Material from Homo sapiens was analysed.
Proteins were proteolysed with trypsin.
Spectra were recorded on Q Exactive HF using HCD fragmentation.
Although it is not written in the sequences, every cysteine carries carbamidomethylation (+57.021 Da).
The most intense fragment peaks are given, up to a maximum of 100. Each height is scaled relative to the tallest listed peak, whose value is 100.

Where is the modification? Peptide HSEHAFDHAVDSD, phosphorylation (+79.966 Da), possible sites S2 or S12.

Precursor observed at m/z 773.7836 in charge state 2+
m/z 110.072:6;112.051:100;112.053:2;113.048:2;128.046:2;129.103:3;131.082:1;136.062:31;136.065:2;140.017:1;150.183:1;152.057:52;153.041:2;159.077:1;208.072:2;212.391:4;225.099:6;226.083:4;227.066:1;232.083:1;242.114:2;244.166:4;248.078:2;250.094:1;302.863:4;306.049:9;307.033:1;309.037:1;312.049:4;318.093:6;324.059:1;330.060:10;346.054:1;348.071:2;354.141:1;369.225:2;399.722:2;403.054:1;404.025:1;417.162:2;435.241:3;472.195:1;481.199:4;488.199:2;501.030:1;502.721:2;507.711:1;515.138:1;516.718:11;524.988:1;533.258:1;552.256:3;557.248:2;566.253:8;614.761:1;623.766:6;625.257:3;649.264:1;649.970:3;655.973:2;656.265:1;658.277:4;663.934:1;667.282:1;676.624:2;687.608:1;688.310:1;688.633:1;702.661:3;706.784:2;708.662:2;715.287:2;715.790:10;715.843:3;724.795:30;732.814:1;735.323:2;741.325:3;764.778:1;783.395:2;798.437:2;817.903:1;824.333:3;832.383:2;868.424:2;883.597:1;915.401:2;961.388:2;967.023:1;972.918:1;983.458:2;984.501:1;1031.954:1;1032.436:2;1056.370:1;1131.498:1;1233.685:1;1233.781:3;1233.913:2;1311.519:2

Supporting ion data: b2 at 225.099, b9++ at 516.718 and b10++ at 566.253. Fit: S12, not S2. Site assignment: S12 (HSEHAFDHAVDS[+79.9663]D).

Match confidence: firm
Ion assignments: 110.072 (H immonium), 225.099 (b2), 318.093 (y3-H3PO4), 354.141 (b3), 417.162 (y4-H3PO4), 472.195 (b8-H2O++), 481.199 (b8++), 488.199 (y5-H3PO4), 507.711 (b9-H2O++), 515.138 (y4), 516.718 (b9++), 557.248 (b10-H2O++), 566.253 (b10++), 614.761 (b11-H2O++), 623.766 (b11++), 625.257 (y6-H3PO4), 656.265 (y12-H3PO4++), 658.277 (b12-H3PO4++), 724.795 (p-H3PO4++), 764.778 (p-H2O++), 824.333 (b7), 961.388 (b8), 1032.436 (b9), 1056.370 (y9), 1131.498 (b10), 1311.519 (y12-H3PO4)